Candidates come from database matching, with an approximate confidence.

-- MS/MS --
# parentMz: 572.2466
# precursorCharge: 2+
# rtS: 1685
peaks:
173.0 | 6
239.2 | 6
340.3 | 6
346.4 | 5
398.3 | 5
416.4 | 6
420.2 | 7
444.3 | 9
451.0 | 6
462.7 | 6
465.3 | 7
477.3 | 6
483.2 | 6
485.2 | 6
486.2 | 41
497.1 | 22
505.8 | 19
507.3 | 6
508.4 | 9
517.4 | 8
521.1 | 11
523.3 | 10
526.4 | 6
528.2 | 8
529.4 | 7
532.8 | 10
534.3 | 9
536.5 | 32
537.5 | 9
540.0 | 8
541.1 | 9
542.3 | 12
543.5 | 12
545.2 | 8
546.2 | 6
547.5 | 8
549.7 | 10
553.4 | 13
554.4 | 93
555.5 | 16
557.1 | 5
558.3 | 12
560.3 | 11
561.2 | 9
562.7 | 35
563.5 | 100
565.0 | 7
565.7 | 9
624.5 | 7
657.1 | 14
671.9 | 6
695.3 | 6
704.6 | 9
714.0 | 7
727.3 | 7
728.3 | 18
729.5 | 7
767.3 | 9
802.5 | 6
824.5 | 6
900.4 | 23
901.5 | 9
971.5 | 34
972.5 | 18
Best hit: ATAGDTHLGGED
Est. probability: 0.99
Also possible: none found
Modifications: none; Theoretical neutral mass: 1142.4840 Da; Precursor error: -4.7 ppm; Share of listed intensity explained: 40%; Cleavages seen: 8 of 11; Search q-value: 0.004; Observed mass: 1142.479 Da; Specificity: one end was not made by the enzyme; Residues whose order the peaks leave open: G4-D5, H7-L8, G10-E11
Matched peaks:
173.0,b2
398.3,b5-H2O
416.4,b5
451.0,y9++
486.2,y10++
505.8,b11++
517.4,b6
536.5,y11++
563.5,p-H2O++
728.3,y7
729.5,y7 iso1
767.3,b8
824.5,b9
900.4,y9
901.5,y9 iso1
971.5,y10
972.5,y10 iso1

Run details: Organism: Homo sapiens. Protease: trypsin. The measurements used LTQ Orbitrap Velos as the mass spectrometer and CID for fragmentation. Fragments were measured at unit resolution, so match them within 0.5 m/z.